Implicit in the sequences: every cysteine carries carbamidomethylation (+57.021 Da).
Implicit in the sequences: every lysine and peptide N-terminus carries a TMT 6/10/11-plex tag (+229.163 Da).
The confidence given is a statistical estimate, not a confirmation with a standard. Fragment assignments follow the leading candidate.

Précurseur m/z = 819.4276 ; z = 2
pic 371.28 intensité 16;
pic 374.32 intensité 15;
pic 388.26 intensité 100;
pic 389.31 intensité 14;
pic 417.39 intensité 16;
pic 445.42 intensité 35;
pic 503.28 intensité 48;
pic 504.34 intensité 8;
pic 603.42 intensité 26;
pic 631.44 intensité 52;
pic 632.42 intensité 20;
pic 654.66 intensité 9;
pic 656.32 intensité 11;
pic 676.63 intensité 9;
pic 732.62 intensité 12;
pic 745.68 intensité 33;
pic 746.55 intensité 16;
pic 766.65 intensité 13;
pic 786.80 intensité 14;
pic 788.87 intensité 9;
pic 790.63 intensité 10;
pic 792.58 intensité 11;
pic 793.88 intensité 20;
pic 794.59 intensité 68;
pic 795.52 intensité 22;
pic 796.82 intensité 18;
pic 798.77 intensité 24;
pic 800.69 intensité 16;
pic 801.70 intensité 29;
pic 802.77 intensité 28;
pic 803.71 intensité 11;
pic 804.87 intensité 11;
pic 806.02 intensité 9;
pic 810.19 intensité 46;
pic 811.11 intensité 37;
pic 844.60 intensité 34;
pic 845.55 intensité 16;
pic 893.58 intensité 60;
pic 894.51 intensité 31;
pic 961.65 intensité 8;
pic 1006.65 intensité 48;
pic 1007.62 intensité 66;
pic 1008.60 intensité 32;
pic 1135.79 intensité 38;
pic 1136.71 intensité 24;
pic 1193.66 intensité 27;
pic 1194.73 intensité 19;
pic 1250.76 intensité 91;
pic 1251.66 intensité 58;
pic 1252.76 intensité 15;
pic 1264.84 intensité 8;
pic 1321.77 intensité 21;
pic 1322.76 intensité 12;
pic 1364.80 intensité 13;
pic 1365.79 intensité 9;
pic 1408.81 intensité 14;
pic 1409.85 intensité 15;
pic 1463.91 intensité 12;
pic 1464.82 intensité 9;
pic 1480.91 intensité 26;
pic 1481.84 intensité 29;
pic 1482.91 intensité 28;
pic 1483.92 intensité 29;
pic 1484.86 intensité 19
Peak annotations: 388.26: y3, 503.28: y4, 745.68: y6, 844.60: y7, 1007.62: y8, 1193.66: y9, 1264.84: y10, 1321.77: y11, 374.32: b2, 445.42: b3, 631.44: b4, 794.59: b5, 893.58: b6, 1006.65: b7, 1135.79: b8, 1250.76: b9, 1364.80: b10, 1463.91: b11, 371.28: y3-NH3, 417.39: a3, 603.42: a4, 766.65: a5, 810.19: p-H2O^2, 389.31: y3 13C, 504.34: y4 13C, 746.55: y6 13C, 795.52: b5 13C, 845.55: y7 13C, 894.51: b6 13C, 1008.60: y8 13C, 1136.71: b8 13C, 1194.73: y9 13C, 1251.66: b9 13C, 1322.76: y11 13C, 1365.79: b10 13C, 1464.82: b11 13C
Best hit: SGAWYVLEDNVR, probability 0.99
Modified residues: only the fixed ones; Calculated monoisotopic mass: 1636.8412 Da; Matched intensity: 70%; Bond coverage: 11 of 11

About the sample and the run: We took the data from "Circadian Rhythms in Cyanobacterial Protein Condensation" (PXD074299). organism=Synechococcus elongatus PCC 7942 = FACHB-805. Experimental condition: strain: PCC 7942; time: dawn; extract: insoluble pellet fraction. Proteins were cut into peptides with trypsin. Instrument: Orbitrap Fusion Lumos, CID. The fragment scans are low resolution (about ±0.5 m/z).